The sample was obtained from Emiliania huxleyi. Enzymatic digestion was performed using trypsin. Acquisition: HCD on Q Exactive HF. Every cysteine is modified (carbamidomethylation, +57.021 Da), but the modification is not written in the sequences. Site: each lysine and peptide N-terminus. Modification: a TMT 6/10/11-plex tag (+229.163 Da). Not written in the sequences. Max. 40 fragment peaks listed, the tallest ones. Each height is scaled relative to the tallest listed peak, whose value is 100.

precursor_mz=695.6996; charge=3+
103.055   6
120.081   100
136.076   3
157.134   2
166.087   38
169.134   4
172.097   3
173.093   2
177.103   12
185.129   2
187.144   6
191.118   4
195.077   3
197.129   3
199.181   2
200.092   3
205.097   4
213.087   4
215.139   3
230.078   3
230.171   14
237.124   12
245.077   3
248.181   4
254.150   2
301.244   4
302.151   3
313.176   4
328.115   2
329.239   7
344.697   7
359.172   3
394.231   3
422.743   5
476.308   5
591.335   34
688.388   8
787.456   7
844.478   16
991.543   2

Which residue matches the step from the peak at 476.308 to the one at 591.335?
gap=115.027; residue=aspartate (D); residue mass=115.027

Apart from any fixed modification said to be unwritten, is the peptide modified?
No modification to report.

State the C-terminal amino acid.
Phenylalanine [F].

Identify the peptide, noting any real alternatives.
VFDPVGFATLGGDETLAF
ID confidence: 99%

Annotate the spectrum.
  120.081 imm. F
  157.134 LA-CO internal
  166.087 y1
  169.134 PV-CO internal
  173.093 AT internal
  177.103 GF-CO internal
  185.129 LA internal
  187.144 TL-CO internal
  197.129 PV internal
  205.097 GF internal
  213.087 DP internal
  215.139 TL internal
  230.078 GGD internal
  230.171 whole tag
  237.124 y2
  245.077 DE internal
  254.150 PVG internal
  301.244 a1
  329.239 b1
  476.308 b2
  591.335 b3
  688.388 b4
  787.456 b5
  844.478 b6
  991.543 b7

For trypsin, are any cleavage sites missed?
None present.

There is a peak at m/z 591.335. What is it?
mz=591.335; ion=b3; description=the first 3 residues (VFD), charge 1+